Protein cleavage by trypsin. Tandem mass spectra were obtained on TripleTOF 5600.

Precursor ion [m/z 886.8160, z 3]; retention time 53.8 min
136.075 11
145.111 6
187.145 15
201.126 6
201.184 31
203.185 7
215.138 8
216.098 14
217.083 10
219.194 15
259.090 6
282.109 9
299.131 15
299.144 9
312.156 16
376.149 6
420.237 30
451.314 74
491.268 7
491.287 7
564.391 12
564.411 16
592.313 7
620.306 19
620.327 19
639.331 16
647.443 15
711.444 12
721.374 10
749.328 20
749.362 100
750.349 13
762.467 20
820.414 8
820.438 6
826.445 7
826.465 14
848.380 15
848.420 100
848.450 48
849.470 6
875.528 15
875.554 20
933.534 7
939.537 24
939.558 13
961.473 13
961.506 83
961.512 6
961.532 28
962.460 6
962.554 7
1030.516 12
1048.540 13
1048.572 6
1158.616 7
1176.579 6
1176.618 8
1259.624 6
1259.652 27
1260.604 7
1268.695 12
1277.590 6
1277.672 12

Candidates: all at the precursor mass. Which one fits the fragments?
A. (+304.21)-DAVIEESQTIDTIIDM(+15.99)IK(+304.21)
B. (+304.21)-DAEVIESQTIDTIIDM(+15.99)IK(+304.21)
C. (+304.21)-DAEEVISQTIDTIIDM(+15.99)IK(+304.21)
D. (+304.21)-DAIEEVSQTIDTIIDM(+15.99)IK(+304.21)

(+304.21)-DAEEVISQTIDTIIDM(+15.99)IK(+304.21) (C). How many b and y ions match? 13 for A, 14 for B, 16 for C and 13 for D.

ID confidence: confident
Fragment matches: 451.314 y1; 564.411 y2; 711.444 y3; 826.465 y4; 939.558 y5; 1268.695 y8; 849.470 y12^2; 420.237 b1; 491.268 b2; 620.327 b3; 749.362 b4; 848.420 b5; 961.512 b6; 1048.540 b7; 1176.618 b8; 1277.672 b9; 647.443 y3-CH4SO; 762.467 y4-CH4SO; 875.554 y5-CH4SO; 1030.516 b7-H2O; 1158.616 b8-H2O; 1259.652 b9-H2O; 1260.604 b9-NH3; 592.313 a3; 820.438 a5; 187.145 internal-TI-CO; 201.126 internal-IS; 215.138 internal-TI; 216.098 internal-SQ; 217.083 internal-DT; 259.090 internal-EE